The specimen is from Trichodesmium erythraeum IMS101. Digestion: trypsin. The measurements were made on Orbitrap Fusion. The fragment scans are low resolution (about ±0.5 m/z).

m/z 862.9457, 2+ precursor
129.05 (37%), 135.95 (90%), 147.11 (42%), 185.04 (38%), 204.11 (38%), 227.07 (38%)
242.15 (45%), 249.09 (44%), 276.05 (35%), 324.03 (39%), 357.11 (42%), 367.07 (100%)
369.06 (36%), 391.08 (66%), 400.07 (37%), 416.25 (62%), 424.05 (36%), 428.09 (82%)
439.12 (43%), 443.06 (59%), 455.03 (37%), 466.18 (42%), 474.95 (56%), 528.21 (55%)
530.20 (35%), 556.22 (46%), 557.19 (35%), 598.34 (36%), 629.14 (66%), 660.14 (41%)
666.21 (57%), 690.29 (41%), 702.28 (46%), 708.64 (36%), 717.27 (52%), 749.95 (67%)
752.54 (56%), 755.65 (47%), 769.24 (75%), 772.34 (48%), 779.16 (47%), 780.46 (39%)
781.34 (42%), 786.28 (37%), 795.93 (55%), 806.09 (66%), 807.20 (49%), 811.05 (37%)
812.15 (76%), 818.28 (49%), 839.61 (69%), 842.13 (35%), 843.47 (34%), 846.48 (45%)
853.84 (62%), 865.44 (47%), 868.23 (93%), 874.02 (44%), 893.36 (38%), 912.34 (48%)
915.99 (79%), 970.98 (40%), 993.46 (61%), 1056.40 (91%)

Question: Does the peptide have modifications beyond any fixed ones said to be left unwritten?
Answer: Modifications to report: none.

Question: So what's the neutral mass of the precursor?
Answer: From (m/z − 1.00728) × 2 we get 1723.877 Da.

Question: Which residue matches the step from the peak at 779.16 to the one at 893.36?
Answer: A difference of 114.20 is observed; it matches asparagine (N), residue mass 114.04.

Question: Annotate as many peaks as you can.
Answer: 147.11 (y1 +K); 204.11 (y2 +G); 367.07 (y3 +Y); 466.18 (y4 +V); 666.21 (y6 +AE); 779.16 (y7 +I); 893.36 (y8 +N); 1056.40 (y9 +Y); 242.15 (b2 +LQ); 357.11 (b3 +D); 556.22 (b5 +QA); 853.84 (p-H2O^2); 135.95 (imm Y)

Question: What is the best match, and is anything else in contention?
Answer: LQDQAIYNIAEVYGK 0.99

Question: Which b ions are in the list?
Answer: b2, b3 and b5.

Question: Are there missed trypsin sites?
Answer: Missed sites: 0.